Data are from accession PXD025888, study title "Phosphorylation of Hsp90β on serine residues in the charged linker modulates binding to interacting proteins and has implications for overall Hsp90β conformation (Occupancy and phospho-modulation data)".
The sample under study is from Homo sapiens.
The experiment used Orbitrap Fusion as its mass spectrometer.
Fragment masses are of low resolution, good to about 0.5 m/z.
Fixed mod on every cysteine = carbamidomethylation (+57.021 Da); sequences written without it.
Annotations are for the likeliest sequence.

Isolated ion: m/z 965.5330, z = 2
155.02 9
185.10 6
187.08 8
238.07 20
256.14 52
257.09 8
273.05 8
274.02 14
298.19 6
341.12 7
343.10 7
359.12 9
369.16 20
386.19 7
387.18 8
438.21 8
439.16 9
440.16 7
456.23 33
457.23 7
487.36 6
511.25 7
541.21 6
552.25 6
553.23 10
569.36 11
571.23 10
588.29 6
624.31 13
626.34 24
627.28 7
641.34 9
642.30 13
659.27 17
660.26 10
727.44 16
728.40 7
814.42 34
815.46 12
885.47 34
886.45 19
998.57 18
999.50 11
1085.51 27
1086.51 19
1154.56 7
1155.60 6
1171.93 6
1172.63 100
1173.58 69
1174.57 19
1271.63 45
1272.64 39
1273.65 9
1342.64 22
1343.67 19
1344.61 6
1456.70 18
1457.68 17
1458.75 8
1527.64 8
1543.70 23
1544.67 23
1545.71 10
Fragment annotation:
256.14: y(2) +TK(+8.01)
456.23: y(4) +SL
569.36: y(5) +L
626.34: y(6) +G
727.44: y(7) +T
814.42: y(8) +S
885.47: y(9) +A
998.57: y(10) +L
1085.51: y(11) +S
1172.63: y(12) +S
1271.63: y(13) +V
1342.64: y(14) +A
1456.70: y(15) +N
274.02: b(3) +ATT
387.18: b(4) +L
588.29: b(6) +SN
659.27: b(7) +A
238.07: y(2)-H2O
438.21: y(4)-H2O
439.16: y(4)-NH3
552.25: y(5)-NH3
1154.56: y(12)-H2O
571.23: b(6)-NH3
641.34: b(7)-H2O
642.30: b(7)-NH3
359.12: a(4)
155.02: y(1) or b(2)-H2O
369.16: y(3) or b(4)-H2O
1543.70: y(16) or b(17)-H2O
457.23: y(4) isotope
627.28: y(6) isotope
728.40: y(7) isotope
815.46: y(8) isotope
886.45: y(9) isotope
999.50: y(10) isotope
1086.51: y(11) isotope
1173.58: y(12) isotope
1272.64: y(13) isotope
1343.67: y(14) isotope
Leading candidate: ATTLSNAVSSLASTGLSLTK(+8.01) (0.99)
PTMs: a heavy SILAC label on K20 | Error: +0.2 ppm | Explained intensity: 78% | Protein match: Phosphatidylinositol-binding clathrin assembly protein (PICALM, Q13492) | Position in protein: 299-318 | Observed mass: 1929.051 Da